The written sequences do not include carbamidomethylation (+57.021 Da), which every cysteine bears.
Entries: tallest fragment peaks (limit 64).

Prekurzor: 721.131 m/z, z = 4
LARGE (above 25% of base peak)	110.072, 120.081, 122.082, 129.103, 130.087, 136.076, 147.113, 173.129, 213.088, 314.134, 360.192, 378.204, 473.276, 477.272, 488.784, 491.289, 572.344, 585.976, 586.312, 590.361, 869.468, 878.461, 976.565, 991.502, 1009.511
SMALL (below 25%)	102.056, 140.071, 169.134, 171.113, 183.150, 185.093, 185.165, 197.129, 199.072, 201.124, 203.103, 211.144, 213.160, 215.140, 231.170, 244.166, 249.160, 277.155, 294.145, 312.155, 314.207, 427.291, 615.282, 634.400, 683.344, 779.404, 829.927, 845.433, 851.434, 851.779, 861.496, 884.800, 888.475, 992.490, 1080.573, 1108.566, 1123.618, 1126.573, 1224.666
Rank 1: ETVSQRPGATVPTDFATFPSSAFLRAK, probability 0.90
Formula: C129H201N35O40
Bonds covered: 9 of 26
Organism: Homo sapiens
Assigned peaks: 102.056 [a1], 120.081 [immonium F], 129.103 [y1-H2O], 130.087 [y1-NH3], 147.113 [y1], 169.134 [internal-VP-CO], 185.093 [internal-PS], 197.129 [internal-VP], 201.124 [y2-NH3], 203.103 [a2], 213.088 [b2-H2O], 312.155 [b3-H2O], 314.134 [internal-PTD], 488.784 [y9++], 585.976 [y16+++], 586.312 [y16+++ isotope], 634.400 [y5], 683.344 [b6-H2O], 779.404 [y14++], 829.927 [y15++], 851.434 [y24+++], 861.496 [y8-H2O], 869.468 [y16-H2O++], 878.461 [y16++], 976.565 [y9], 1009.511 [b10-H2O], 1108.566 [b11-H2O], 1123.618 [y10], 1126.573 [b11], 1224.666 [y11]

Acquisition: Taxonomy: Homo sapiens. The sample: method: Q Exactive, LC-MS/MS. The proteins were cleaved with trypsin. Peptides were fragmented with HCD.